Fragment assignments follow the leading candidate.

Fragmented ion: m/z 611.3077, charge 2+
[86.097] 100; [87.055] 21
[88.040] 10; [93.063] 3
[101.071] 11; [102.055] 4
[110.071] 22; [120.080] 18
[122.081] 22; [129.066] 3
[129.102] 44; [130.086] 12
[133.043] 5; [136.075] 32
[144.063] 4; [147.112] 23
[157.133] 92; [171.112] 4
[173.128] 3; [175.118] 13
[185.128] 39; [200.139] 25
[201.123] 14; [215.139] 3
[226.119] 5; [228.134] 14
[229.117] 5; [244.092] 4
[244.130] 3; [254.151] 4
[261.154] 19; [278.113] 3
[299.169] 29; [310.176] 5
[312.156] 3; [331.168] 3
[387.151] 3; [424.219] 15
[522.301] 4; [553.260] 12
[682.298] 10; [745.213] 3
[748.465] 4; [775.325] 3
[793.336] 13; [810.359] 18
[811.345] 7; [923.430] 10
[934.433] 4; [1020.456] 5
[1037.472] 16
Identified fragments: 86.097: L/I immonium; 87.055: N immonium; 101.071: Q immonium; 102.055: E immonium; 129.102: y1-H2O; 130.086: y1-NH3; 136.075: Y immonium; 147.112: y1; 157.133: a2; 185.128: b2; 200.139: LN-CO internal; 228.134: LN internal; 244.130: y2-NH3; 261.154: y2; 278.113: YN internal; 299.169: b3; 387.151: QEE internal; 424.219: y3; 522.301: b5-H2O; 553.260: y4; 682.298: y5; 793.336: y6-NH3; 810.359: y6; 923.430: y7; 1020.456: y8-NH3; 1037.472: y8
Top hit: ALNLQEEYNK
Match confidence: 0.99
Chemical formula: C53H84N14O19
Theoretical neutral mass: 1220.6037 Da
Backbone bonds with an ion: 8 of 9
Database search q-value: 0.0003
Measured neutral mass: 1220.601 Da

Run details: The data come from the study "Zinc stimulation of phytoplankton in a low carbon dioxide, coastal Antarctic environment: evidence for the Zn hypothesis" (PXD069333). Experimental condition: organism: marine phytoplankton community (marine metagenome); material: seawater particulate biomass on GFF filter; setting: coastal Antarctic surface ocean, shipboard incubation. Protein digestion was performed with trypsin. Run on Orbitrap Fusion.